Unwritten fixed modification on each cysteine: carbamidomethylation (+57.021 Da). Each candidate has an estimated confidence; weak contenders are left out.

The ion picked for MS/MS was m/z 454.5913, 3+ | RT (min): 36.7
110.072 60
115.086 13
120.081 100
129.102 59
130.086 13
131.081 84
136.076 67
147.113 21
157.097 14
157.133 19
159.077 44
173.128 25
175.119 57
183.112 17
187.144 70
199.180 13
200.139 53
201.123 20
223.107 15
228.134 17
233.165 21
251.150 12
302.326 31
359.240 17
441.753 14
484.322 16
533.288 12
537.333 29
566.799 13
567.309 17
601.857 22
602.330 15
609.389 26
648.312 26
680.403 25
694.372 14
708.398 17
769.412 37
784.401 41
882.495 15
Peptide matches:
1. TILLHPYTFTR	60%
2. TVTALMNAVRTGK	5%
3. something unlisted	35%
Measured neutral mass: 1360.752 Da
Assignments under the best match: 175.119 [y1 +R]; 784.401 [y6]; 187.144 [a2]; 110.072 [imm H]; 120.081 [imm F]; 136.076 [imm Y]

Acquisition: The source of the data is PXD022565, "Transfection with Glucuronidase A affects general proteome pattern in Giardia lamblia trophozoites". Material from Giardia duodenalis assemblage B was analysed. The study tests how stable transfection with a plasmid expressing a foreign gene (E. coli glucuronidase A, GusA, with a puromycin resistance marker) changes the whole proteome of Giardia lamblia WBC6 trophozoites. Untransfected and GusA-transfected trophozoites were compared by label-free shotgun proteomics with three biological replicates each and three repeat injections. The sample: strain: WBC6; material: trophozoites; genotype: wild type (untransfected); medium: modified TYI-S-33. The peptides result from digestion with trypsin. Data were collected with HCD fragmentation on Q Exactive HF.